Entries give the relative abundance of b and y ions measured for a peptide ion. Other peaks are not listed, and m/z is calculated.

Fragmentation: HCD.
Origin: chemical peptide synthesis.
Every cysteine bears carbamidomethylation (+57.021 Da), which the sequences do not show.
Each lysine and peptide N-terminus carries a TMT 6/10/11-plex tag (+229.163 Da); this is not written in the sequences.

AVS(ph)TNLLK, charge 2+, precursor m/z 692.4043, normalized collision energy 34
{301.207, 86} b1; {376.276, 100} y1; {400.276, 59} b2; {489.360, 45} y2; {602.444, 18} y3; {716.487, 19} y4; {782.365, 2} b5; {817.534, 27} y5;
{895.449, 3} b6; {1008.533, 4} b7

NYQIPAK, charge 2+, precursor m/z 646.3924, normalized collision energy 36
{344.213, 22} b1; {376.276, 36} y1; {447.313, 5} y2; {507.276, 16} b2; {544.366, 100} y3; {635.335, 63} b3; {657.450, 15} y4; {748.419, 39} b4;
{785.508, 8} y5; {916.509, 4} b6; {948.572, 8} y6

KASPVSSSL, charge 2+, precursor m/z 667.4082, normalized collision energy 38
{132.102, 9} y1; {219.134, 30} y2; {306.166, 3} y3; {393.198, 3} y4; {421.779, 9} b4++; {471.313, 100} b5++; {514.829, 90} b6++; {558.345, 57} b7++;
{587.428, 13} b1; {589.319, 7} y6; {601.861, 35} b8++; {658.465, 7} b2; {676.351, 2} y7; {745.497, 22} b3; {842.550, 1} b4; {941.618, 11} b5;
{1028.651, 7} b6; {1115.682, 3} b7

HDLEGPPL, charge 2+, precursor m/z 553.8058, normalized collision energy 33
{229.155, 38} y2; {326.207, 63} y3; {362.695, 4} b4++; {367.229, 9} b1; {383.229, 9} y4; {391.206, 58} b5++; {439.732, 58} b6++; {482.256, 39} b2;
{488.258, 4} b7++; {595.340, 20} b3; {724.383, 34} b4; {781.404, 100} b5; {878.457, 4} b6

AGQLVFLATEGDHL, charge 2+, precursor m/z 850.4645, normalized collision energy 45
{132.102, 1} y1; {269.161, 32} y2; {301.207, 19} b1; {358.229, 20} b2; {384.188, 4} y3; {441.209, 4} y4; {486.287, 100} b3; {570.252, 2} y5;
{599.371, 88} b4; {671.299, 1} y6; {698.440, 62} b5; {845.508, 27} b6; {958.592, 5} b7; {1029.629, 2} b8

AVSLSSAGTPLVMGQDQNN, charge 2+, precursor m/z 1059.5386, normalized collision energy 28
{247.104, 12} y2; {301.207, 5} b1; {375.162, 6} y3; {400.276, 9} b2; {490.189, 7} y4; {600.392, 11} b4; {675.269, 17} y6; {687.424, 14} b5;
{774.456, 12} b6; {806.310, 30} y7; {845.493, 20} b7; {902.514, 20} b8; {905.378, 11} y8; {1003.562, 100} b9; {1115.515, 37} y10; {1213.699, 25} b11;
{1273.584, 7} y12; {1312.767, 51} b12; {1443.808, 30} b13; {1628.888, 7} b15

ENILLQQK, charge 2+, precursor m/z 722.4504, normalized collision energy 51
{359.213, 63} b1; {376.276, 12} y1; {473.256, 100} b2; {486.326, 1} y6++; {504.334, 6} y2; {586.340, 33} b3; {632.393, 2} y3; {699.424, 14} b4;
{745.477, 2} y4; {812.508, 2} b5

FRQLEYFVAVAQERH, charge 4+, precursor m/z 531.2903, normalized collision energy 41
{156.077, 15} y1; {156.593, 1} y2++; {267.173, 1} b2++; {285.143, 2} y4++; {312.178, 7} y2; {320.662, 6} y5++; {331.203, 2} b3++; {370.196, 1} y6++;
{387.745, 3} b4++; {441.220, 10} y3; {452.266, 49} b5++; {533.798, 74} b6++; {569.279, 19} y4; {607.332, 100} b7++; {640.316, 43} y5; {656.362, 7} b14+++;
{656.866, 49} b8++; {692.385, 24} b9++; {739.385, 11} y6; {810.422, 9} y7; {903.525, 8} b5; {1066.588, 9} b6; {1213.657, 9} b7; {1312.725, 1} b8;
{1383.762, 1} b9